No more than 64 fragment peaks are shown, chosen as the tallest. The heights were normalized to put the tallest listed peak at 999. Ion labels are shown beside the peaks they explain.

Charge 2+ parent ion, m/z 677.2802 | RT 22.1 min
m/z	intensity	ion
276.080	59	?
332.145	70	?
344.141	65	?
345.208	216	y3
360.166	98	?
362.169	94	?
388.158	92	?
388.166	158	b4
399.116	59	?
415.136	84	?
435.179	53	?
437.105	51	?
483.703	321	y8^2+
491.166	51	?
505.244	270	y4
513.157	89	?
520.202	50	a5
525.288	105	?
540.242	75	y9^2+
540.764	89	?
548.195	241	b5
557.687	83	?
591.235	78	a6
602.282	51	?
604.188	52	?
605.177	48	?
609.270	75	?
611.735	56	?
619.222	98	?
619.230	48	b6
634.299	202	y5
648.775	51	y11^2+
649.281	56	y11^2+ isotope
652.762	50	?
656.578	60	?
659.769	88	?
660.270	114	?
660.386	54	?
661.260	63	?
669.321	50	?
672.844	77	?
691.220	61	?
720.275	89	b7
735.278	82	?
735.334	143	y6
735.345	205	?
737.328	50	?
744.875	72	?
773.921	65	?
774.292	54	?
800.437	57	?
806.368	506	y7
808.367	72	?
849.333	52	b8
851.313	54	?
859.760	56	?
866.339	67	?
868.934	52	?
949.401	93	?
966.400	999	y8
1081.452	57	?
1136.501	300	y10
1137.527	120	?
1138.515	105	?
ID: GC(cam)GIC(cam)ATEC(cam)PTK - confident
Mods: carbamidomethylation on C2, carbamidomethylation on C5 and carbamidomethylation on C9; Monoisotopic mass: 1352.5523 Da; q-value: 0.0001; From protein: 4Fe-4S ferredoxin-type domain-containing protein (NEF87_002290, A0ABY6HR70); Protein positions: 85-96; Species: Candidatus Lokiarchaeum; Observed mass: 1352.546 Da; Order not shown by the fragments: P10-K12

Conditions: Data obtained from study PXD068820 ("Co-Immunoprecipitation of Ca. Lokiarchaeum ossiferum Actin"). The biological source of the sample is Candidatus Lokiarchaeum ossiferum. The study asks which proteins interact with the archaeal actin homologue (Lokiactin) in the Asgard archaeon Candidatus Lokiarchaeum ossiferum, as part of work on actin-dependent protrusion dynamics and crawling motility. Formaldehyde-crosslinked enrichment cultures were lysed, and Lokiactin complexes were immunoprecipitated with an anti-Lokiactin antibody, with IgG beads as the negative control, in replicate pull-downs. Sample details: material: formaldehyde-crosslinked cell lysate; treatment: anti-Lokiactin antibody pull-down; extract: immunoprecipitation, on-bead digest. The enzyme used for digestion was trypsin. Instrument of acquisition: timsTOF HT.